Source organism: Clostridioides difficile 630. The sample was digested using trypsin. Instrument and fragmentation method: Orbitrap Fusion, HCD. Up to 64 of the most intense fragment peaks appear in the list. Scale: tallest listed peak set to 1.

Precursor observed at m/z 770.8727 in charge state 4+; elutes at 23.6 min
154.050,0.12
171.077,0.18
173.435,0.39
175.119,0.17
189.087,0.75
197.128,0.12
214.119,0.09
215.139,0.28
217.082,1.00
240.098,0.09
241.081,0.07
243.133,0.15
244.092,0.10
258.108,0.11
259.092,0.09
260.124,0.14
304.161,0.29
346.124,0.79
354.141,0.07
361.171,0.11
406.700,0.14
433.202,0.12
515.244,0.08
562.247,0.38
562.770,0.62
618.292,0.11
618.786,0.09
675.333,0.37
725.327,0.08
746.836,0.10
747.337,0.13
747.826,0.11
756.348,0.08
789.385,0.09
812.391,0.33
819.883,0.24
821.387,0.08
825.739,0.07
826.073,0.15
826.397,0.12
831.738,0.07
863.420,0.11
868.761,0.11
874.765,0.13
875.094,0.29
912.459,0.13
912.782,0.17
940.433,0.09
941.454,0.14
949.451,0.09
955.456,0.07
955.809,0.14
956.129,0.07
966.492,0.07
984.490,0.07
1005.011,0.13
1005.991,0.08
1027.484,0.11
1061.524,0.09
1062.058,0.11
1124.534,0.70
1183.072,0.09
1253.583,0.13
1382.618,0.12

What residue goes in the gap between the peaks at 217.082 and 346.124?
gap=129.042; residue=glutamate (E); residue mass=129.043

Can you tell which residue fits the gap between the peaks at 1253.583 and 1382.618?
The step is 129.035; glutamate (E) has residue mass 129.043 and matches it.

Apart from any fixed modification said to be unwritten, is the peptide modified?
No.

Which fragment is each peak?
175.119: y1 | 304.161: y2 | 433.202: y3 | 562.247: y4 | 675.333: y5 | 812.391: y6 | 406.700: y6++ | 940.433: y7 | 1027.484: y8 | 1124.534: y9 | 562.770: y9++ | 1253.583: y10 | 1382.618: y11 | 819.883: y13++ | 1005.011: y16++ | 1061.524: y17++ | 1183.072: y19++ | 831.738: y20+++ | 874.765: y21+++ | 912.459: y22+++ | 955.456: y23+++ | 217.082: b2 | 346.124: b3 | 618.292: y10-H2O++ | 618.786: y10-NH3++ | 746.836: y12-H2O++ | 747.337: y12-NH3++ | 189.087: a2 | 215.139: int(EI-CO) | 240.098: int(EQ-H2O) | 241.081: int(EE-H2O) | 243.133: int(EI) | 244.092: int(NE) | 258.108: int(EQ) | 259.092: int(EE) | 515.244: int(KQEE) | 875.094: y21+++ isotope

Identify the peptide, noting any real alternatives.
* SEEIEQNELKEIKQEEPSQHIEEER - 99%

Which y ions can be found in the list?
y1, y2, y3, y4, y5, y6, y7, y8, y9, y10, y11, y13, y16, y17, y19, y20, y21, y22 and y23.